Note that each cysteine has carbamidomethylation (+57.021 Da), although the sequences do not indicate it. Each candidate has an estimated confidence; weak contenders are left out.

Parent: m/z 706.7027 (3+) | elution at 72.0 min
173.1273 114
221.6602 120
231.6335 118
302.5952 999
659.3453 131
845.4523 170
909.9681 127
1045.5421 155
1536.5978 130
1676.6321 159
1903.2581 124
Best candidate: DAIETSAISGKSDVVEDLLR
Assignment confidence: possible, 60%
Lower-ranked matches: nothing close
Peak assignments:
173.1273 114 none
221.6602 120 none
231.6335 118 none
302.5952 999 none
659.3453 131 y12++
845.4523 170 y16++
909.9681 127 y17++
1045.5421 155 y9
1536.5978 130 none
1676.6321 159 none
1903.2581 124 none

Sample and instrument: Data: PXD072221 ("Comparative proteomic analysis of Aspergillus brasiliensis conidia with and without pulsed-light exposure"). The sample originates from Aspergillus brasiliensis CBS 101740. Sample conditions: strain: CBS 101740; material: conidia; treatment: untreated control; dose: 0 J/cm2. The protease here was trypsin. Measured on Q Exactive HF.